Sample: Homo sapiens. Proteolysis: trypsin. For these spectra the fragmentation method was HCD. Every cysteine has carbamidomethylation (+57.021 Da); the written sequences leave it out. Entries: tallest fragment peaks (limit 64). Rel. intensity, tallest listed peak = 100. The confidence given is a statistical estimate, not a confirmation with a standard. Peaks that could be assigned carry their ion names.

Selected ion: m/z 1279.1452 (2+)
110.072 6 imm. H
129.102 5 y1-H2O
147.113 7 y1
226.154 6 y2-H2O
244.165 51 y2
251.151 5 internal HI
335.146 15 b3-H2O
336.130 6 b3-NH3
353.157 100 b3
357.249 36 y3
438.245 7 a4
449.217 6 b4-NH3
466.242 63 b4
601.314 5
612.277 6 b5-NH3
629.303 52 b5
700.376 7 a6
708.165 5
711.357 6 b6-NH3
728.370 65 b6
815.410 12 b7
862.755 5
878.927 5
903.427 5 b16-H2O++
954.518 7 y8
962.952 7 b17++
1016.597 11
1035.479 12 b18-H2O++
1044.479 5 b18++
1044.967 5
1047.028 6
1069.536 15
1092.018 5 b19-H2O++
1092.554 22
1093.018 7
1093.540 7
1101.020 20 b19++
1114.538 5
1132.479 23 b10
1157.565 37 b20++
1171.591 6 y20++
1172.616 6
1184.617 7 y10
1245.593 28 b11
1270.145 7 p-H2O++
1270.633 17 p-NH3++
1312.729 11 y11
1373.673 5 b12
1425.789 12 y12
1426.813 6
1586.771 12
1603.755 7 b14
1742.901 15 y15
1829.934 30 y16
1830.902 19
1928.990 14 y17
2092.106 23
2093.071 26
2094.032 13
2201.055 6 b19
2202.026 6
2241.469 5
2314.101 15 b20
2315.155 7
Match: TNHIYVSSDDIKETGYTYILPK
How sure: very high
Chemical formula: C116H177N27O38 | Calculated monoisotopic mass: 2556.2748 Da | Share of listed intensity explained: 77% | Backbone bonds with an ion: 15 of 21 | Protein match: Pre-mRNA-processing-splicing factor 8 (PRPF8, Q6P2Q9) | Location: 2087-2108 | Observed mass: 2556.276 Da | Order not fixed by the main ion series: T1-N2, S8-D10, E13-T14, G15-T17